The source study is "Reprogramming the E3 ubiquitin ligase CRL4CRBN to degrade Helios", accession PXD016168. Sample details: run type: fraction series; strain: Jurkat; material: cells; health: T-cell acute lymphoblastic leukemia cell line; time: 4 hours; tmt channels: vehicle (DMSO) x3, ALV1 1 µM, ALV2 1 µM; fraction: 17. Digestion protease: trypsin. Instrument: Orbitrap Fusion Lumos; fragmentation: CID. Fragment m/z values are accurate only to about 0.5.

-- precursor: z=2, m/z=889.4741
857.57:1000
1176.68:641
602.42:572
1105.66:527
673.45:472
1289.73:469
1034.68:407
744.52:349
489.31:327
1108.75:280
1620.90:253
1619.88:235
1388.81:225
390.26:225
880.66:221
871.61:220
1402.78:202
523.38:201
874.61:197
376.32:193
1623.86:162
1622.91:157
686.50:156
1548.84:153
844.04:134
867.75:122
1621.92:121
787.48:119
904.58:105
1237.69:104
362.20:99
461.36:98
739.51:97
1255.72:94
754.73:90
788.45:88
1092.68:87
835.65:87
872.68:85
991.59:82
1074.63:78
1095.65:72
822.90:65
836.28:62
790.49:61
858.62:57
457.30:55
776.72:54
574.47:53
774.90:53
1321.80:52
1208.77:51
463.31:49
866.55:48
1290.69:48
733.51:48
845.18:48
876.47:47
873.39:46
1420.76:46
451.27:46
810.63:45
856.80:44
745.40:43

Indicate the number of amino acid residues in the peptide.
It contains 11 residues.

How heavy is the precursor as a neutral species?
1776.934 Da. Working: subtract the proton mass 1.00728 from the m/z, then multiply by 2.

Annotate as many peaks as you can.
376.32: y1 +K[TMT6plex] | 523.38: y2 +F | 686.50: y3 +Y | 787.48: y4 +T | 874.61: y5 +S | 1034.68: y6 +C[Carbamidomethyl] | 1105.66: y7 +A | 1176.68: y8 +A | 1289.73: y9 +L | 1388.81: y10 +V | 390.26: b1 +[TMT6plex]-C[Carbamidomethyl] | 489.31: b2 +V | 602.42: b3 +L | 673.45: b4 +A | 744.52: b5 +A | 904.58: b6 +C[Carbamidomethyl] | 991.59: b7 +S | 1092.68: b8 +T | 1255.72: b9 +Y | 1402.78: b10 +F | 857.57: y5-NH3 | 1074.63: b8-H2O | 1237.69: b9-H2O | 362.20: a1 | 461.36: a2 | 574.47: a3 | 876.47: a6 | 880.66: precursor-H2O^2 | 745.40: b5 M+1 | 858.62: y5-NH3 M+1 | 1290.69: y9 M+1

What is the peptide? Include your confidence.
[TMT6plex]-C[Carbamidomethyl]VLAAC[Carbamidomethyl]STYFK[TMT6plex] - high

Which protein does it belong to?
Zinc finger and BTB domain-containing protein 14 (ZBTB14, O43829), residues 52 to 62.